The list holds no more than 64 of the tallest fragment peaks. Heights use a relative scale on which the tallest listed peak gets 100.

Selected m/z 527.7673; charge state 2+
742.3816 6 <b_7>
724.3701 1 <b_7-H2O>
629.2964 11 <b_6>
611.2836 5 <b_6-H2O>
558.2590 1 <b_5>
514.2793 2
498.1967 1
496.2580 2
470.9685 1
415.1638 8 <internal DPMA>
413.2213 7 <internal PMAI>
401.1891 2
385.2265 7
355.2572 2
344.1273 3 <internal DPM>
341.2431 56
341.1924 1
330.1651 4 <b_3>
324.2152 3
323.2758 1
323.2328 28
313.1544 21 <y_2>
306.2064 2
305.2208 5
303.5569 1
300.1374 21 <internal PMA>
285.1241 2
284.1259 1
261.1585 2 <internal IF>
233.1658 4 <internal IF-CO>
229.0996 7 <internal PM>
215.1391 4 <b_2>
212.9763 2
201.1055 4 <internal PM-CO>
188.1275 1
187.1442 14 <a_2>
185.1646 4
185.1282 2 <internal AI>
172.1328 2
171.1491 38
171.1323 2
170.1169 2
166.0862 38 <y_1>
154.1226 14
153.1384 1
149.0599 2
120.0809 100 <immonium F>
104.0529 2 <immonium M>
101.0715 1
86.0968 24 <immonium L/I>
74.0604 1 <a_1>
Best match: TLDPMAIFF (prob. 99%)
PTMs: none
Elemental formula: C51H75N9O13S
Precursor error: -0.4 ppm
Explained intensity: 61%
Bonds covered: 6 of 8
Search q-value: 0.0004
Species: Bos taurus
Peptide ends: one end was not made by the enzyme
Residues the ladder does not order: T1-L2, P4-M5

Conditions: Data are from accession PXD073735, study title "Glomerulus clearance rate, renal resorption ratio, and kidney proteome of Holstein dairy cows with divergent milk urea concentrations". The biological material was derived from Bos taurus. The sample: strain: German Holstein; material: kidney cortex and medulla; medium: total mixed ration, 15% crude protein. Cleaved with trypsin. Data acquired on Q Exactive HF.